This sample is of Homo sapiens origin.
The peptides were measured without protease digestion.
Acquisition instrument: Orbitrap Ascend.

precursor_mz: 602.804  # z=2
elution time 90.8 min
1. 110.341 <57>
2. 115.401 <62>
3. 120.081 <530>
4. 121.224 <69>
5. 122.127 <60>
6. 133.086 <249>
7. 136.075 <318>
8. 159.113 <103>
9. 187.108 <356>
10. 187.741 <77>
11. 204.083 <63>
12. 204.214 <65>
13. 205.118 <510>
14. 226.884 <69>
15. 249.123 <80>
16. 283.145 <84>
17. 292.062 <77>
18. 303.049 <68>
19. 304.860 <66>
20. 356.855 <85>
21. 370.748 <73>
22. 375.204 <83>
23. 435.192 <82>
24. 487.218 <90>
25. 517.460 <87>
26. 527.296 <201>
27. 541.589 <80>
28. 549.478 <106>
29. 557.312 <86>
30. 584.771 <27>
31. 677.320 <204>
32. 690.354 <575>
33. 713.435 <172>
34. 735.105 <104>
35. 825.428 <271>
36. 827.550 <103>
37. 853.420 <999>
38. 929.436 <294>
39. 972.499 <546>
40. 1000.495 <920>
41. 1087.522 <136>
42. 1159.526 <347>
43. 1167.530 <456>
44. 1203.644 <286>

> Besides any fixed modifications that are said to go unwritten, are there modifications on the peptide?
None to report.

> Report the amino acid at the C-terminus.
Valine, i.e. V.

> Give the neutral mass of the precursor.
Take the m/z, subtract 1.00728, multiply what remains by 2, and you get 1203.593 Da.

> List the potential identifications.
- RQIEYYFSV | confident

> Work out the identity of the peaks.
immonium F 120.081, immonium Y 136.075, y_2-H2O 187.108, y_2 205.118, b_4 527.296, b_5 690.354, a_6 825.428, b_6 853.420, a_7 972.499, b_7 1000.495, b_8 1087.522

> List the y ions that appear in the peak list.
y2.